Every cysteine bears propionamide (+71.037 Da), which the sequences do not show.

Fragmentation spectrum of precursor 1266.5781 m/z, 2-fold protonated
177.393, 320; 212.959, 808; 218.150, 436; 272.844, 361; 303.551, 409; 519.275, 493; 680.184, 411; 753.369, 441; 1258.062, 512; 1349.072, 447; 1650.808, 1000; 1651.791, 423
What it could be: {"DEFTNTCPSDKEVEIAYSDVAK": "uncertain"}
Observed mass: 2531.142 Da
Annotation:
218.150	y2
519.275	y5
753.369	y7
1650.808	y15
1258.062	p-NH3++

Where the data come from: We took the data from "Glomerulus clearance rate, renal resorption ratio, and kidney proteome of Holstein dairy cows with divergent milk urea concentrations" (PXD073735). Taxon: Bos taurus. Sample conditions: strain: German Holstein; material: kidney cortex and medulla; medium: total mixed ration, 15% crude protein. Digested with trypsin. Spectrometer: Q Exactive HF.